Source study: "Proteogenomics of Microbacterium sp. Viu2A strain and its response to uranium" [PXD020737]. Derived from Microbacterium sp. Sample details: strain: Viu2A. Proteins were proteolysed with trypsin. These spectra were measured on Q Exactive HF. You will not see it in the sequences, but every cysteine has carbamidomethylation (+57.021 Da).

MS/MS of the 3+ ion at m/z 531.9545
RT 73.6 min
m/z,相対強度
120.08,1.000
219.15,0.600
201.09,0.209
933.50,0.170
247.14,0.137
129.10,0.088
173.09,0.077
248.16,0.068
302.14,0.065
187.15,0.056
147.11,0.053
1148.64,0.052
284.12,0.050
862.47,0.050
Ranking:
* FVAETLATLRDETK (0.90)
Modifications: none; Matched intensity: 96%; Cleavages seen: 5 of 13; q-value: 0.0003; Observed mass: 1592.842 Da
Fragment matches: 120.08 (imm. F); 129.10 (y1-H2O); 147.11 (y1); 173.09 (internal AT); 201.09 (internal AE); 219.15 (a2); 247.14 (b2); 248.16 (y2); 284.12 (internal AET-H2O); 302.14 (internal AET); 862.47 (y7); 933.50 (y8)